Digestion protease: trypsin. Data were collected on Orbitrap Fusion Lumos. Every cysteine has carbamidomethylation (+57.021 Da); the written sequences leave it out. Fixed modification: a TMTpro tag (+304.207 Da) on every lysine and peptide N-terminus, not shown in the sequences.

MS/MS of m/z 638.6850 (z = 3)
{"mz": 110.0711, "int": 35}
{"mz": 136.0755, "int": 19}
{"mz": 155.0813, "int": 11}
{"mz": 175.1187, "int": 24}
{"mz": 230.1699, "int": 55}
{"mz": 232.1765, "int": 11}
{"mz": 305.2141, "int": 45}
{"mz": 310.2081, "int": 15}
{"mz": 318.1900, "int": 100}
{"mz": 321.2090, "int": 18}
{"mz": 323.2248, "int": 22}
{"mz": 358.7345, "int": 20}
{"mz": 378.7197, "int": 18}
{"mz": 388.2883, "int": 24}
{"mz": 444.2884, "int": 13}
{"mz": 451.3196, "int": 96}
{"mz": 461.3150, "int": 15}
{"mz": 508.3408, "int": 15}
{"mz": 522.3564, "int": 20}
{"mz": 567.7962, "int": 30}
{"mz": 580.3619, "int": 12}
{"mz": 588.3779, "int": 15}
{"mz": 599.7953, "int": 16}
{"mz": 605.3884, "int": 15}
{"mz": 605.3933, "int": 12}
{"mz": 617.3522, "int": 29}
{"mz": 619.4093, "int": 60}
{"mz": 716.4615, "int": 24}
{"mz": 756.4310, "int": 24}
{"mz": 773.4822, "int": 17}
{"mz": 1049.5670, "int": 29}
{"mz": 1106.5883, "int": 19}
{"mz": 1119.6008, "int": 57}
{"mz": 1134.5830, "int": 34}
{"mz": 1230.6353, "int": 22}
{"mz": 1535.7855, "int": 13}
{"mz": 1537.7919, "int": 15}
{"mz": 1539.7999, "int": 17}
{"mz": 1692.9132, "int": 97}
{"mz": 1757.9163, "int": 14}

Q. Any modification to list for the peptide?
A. Yep: oxidation on M3.

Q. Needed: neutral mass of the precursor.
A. (m/z − 1.00728) × 3 = 1913.033 Da.

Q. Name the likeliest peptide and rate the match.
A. RPM(ox)DGTYGPPAK
Estimated confidence: 99%
Lower-ranked matches: -

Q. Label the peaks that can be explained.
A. 451.3196: y1 | 619.4093: y3 | 305.2141: tag ion | 1134.5830: b8-CH4SO | 617.3522: p-CH4SO^3+ | 756.4310: b4-CH4SO | 716.4615: y4 | 522.3564: y2 | 358.7345: y4^2+ | 136.0755: immonium Y | 773.4822: y5 | 599.7953: b8^2+ | 310.2081: y3^2+ | 461.3150: b1